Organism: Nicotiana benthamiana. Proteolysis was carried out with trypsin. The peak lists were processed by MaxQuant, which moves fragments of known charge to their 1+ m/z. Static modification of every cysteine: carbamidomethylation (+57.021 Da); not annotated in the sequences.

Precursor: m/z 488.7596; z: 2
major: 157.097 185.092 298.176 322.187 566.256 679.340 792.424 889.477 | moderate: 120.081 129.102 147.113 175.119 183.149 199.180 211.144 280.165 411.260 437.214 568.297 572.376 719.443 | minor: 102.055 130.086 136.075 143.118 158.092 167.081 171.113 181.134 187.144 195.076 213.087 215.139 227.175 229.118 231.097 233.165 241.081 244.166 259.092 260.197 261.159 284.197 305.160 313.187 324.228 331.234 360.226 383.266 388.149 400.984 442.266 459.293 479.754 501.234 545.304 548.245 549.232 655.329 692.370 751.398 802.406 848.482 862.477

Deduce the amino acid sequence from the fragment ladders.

In neutral form, the 2+ precursor at m/z 488.7596 has a mass of 975.505 Da.

y ladder (C-terminus first), start = water + proton (19.018):
y1 175.119: +156.101 = R
y2 322.187: +147.068 = F
y3 437.214: +115.027 = D
y4 566.256: +129.042 = E
y5 679.340: +113.084 = L/I
y6 792.424: +113.084 = L/I
y7 889.477: +97.053 = P
From the last y ion up to MH+: 87.03 = S

b series, N-terminal end first, starting from the mass of a proton (1.007):
b2 185.092: +184.085 = a gap, perhaps P + S
b3 298.176: +113.084 = L/I
b4 411.260: +113.084 = L/I
b6 655.329: +244.069 = a gap, perhaps D + E, or M(+15.99) + P
From the end of the b ladder to the whole peptide (MH+, less water): 303.17 = a gap, perhaps F + R

The sequence assigned to this spectrum is SPLLEDFR, and its computed mass is 975.503 Da. Caveat: nothing in these steps tells L from I.

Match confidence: 0.99
Annotated peaks: {"102.055": "immonium E", "120.081": "immonium F", "157.097": "a2", "158.092": "y1-NH3", "167.081": "b2-H2O", "175.119": "y1", "183.149": "int PL-CO", "185.092": "b2", "199.180": "int LL-CO", "211.144": "int PL", "227.175": "int LL", "280.165": "b3-H2O", "298.176": "b3", "305.160": "y2-NH3", "322.187": "y2", "324.228": "int PLL", "383.266": "a4", "411.260": "b4", "437.214": "y3", "479.754": "parent-H2O 2+", "548.245": "y4-H2O", "549.232": "y4-NH3", "566.256": "y4", "568.297": "int PLLED", "655.329": "b6", "679.340": "y5", "792.424": "y6", "889.477": "y7"}